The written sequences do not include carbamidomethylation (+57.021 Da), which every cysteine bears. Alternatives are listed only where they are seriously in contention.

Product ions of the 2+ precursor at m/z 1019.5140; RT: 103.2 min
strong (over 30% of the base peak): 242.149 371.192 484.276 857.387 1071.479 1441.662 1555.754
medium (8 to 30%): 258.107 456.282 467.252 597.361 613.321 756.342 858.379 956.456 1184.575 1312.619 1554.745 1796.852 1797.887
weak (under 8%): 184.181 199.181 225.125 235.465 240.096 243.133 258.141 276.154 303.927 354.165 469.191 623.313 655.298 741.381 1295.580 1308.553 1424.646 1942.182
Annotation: y2 = 276.154 | y5 = 655.298 | y6 = 756.342 | y7 = 857.387 | y8 = 956.456 | y9 = 1071.479 | y10 = 1184.575 | y11 = 1312.619 | y12 = 1441.662 | y13 = 1554.745 | y15 = 1796.852 | b2 = 242.149 | b3 = 371.192 | b4 = 484.276 | b5 = 597.361 | y2-H2O = 258.141 | y11-NH3 = 1295.580 | y12-NH3 = 1424.646 | b2-NH3 = 225.125 | b3-NH3 = 354.165 | b4-NH3 = 467.252 | a4 = 456.282 | int. QE-H2O = 240.096 | int. EI = 243.133 | int. QE = 258.107 | y13 iso1 = 1555.754
Best hit: IQEIIEQLDVTTSEYEK
Probability: 0.99
Modified residues: none | Chemical formula: C89H144N20O34 | Theoretical neutral mass: 2037.0154 Da | Explained intensity: 86% | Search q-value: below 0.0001 | Species: Homo sapiens | Order not fixed by the main ion series: I1-Q2, S13-Y15, E16-K17

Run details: The sample material stems from Homo sapiens. Conditions of this sample: material: retinal pigment epithelium, organelle-enriched fraction; clinical group: no AMD (Minnesota Grading System stage 1). Proteolysis was carried out with trypsin. Run on Orbitrap Fusion Lumos.